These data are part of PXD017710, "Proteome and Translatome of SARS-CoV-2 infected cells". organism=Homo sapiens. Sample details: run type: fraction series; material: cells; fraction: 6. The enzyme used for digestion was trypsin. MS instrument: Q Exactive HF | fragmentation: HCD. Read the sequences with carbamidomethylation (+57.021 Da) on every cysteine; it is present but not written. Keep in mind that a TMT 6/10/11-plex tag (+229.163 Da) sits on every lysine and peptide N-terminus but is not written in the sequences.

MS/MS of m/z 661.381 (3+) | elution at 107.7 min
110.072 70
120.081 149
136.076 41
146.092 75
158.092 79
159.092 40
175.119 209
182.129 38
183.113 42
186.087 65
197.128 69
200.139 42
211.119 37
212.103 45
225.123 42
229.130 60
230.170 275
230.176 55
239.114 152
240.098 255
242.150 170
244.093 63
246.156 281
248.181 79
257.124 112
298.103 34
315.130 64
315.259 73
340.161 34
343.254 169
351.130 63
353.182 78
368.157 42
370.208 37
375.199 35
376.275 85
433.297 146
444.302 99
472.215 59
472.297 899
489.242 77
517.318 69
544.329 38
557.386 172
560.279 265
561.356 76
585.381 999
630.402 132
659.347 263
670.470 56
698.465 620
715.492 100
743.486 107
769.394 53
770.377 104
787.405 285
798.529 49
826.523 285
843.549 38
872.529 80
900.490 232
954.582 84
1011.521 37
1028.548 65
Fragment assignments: 175.119 (y1), 246.156 (y2), 375.199 (y3), 489.242 (y4), 560.279 (y5), 659.347 (y6), 787.405 (y7), 900.490 (y8), 1028.548 (y9), 343.254 (b1), 472.297 (b2), 585.381 (b3), 698.465 (b4), 826.523 (b5), 954.582 (b6), 158.092 (y1-NH3), 229.130 (y2-NH3), 472.215 (y4-NH3), 769.394 (y7-H2O), 770.377 (y7-NH3), 1011.521 (y9-NH3), 315.259 (a1), 444.302 (a2), 557.386 (a3), 670.470 (a4), 798.529 (a5), 186.087 (int. AN), 242.150 (int. LQ), 244.093 (int. NE), 257.124 (int. QQ), 315.130 (int. ANE), 370.208 (int. LQQ), 230.170 (whole tag)
Best hit: LEILQQQLQVANEAR 99%
Mods: only the fixed ones
Formula: C83[13C]4H149N24[15N]O27
Theoretical neutral mass: 1981.1159 Da
Bonds covered: 14 of 14
Observed mass: 1981.121 Da
Order not fixed by the main ion series: none